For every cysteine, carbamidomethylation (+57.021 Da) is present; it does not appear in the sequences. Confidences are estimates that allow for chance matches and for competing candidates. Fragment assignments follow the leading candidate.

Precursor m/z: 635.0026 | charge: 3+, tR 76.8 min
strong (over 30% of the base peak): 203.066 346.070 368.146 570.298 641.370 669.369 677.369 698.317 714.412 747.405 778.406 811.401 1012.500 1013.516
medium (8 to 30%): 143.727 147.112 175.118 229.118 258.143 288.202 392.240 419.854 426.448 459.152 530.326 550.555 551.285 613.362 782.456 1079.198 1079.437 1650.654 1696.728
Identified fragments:
175.12 y_1
288.20 y_2
530.33 y_4
677.37 y_5
778.41 y_6
570.30 b_5
669.37 b_6
782.46 b_7
1012.50 b_9
613.36 y_5-CH4SO
714.41 y_6-CH4SO
641.37 a_6
First choice: IRNEGVLDDLTM(ox)EILR
Posterior probability: 0.99
Competing matches: none
Mods: oxidation on M12; Chemical formula: C80H139N23O28S; Theoretical neutral mass: 1901.9881 Da; Share of listed intensity explained: 43%; Bond coverage: 9 of 15; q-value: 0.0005; Protein: Coatomer subunit beta (ASPBRDRAFT_174744, A0A1L9UQ15); Residues: 310-325; Order taken from the database: I1-G5, E13-I14

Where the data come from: The biological source of the sample is Aspergillus brasiliensis CBS 101740. Digestion enzyme: trypsin. Data were collected on Q Exactive HF.